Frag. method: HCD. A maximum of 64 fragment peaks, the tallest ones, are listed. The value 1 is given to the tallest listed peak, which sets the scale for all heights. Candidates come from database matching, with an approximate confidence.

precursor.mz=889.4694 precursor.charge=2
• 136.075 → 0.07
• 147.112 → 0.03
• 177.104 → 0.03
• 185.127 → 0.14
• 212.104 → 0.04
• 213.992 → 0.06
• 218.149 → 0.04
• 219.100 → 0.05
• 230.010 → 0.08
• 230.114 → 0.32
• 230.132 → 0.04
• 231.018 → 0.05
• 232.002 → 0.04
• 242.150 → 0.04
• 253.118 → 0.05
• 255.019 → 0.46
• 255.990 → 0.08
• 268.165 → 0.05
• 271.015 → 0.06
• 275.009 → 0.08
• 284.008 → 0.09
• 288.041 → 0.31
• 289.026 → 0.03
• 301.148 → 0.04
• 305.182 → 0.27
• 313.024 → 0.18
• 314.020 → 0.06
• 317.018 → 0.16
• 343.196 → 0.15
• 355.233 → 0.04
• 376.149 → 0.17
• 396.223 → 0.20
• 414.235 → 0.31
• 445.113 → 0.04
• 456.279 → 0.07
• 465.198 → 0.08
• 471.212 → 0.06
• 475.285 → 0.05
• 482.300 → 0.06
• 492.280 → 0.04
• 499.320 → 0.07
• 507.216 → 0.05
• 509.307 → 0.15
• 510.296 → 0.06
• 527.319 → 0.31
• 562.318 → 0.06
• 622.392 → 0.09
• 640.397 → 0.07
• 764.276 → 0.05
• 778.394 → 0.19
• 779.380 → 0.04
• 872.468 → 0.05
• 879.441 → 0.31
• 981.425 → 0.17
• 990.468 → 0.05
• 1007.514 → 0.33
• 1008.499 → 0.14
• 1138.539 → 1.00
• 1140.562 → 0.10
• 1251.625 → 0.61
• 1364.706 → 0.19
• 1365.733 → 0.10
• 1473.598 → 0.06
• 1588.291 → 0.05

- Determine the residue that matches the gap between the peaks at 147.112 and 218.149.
  The gap equals 71.037 and corresponds to alanine (A), which has a residue mass of 71.037.

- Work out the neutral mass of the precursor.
  Using (m/z − 1.00728) × 2, the mass is 1776.924 Da.

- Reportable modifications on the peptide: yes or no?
  Negative.

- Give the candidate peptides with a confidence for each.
  LATQLIMQTSESGISAK [almost certain, 99%]

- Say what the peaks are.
  147.112 y1, 185.127 b2, 212.104 int. TQ-H2O, 218.149 y2, 230.114 int. TQ, 242.150 int. QL, 268.165 b3-H2O, 301.148 int. ATQ, 305.182 y3, 343.196 int. TQL, 355.233 int. QLI, 396.223 b4-H2O, 414.235 b4, 456.279 int. TQLI, 475.285 y5, 499.320 a5, 509.307 b5-H2O, 510.296 b5-NH3, 527.319 b5, 562.318 y6, 622.392 b6-H2O, 640.397 b6, 778.394 y8, 879.441 y9, 990.468 y10-NH3, 1007.514 y10, 1138.539 y11, 1251.625 y12, 1364.706 y13

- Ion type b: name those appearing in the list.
  b2, b4, b5 and b6.

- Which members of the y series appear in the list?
  y1, y2, y3, y5, y6, y8, y9, y10, y11, y12 and y13.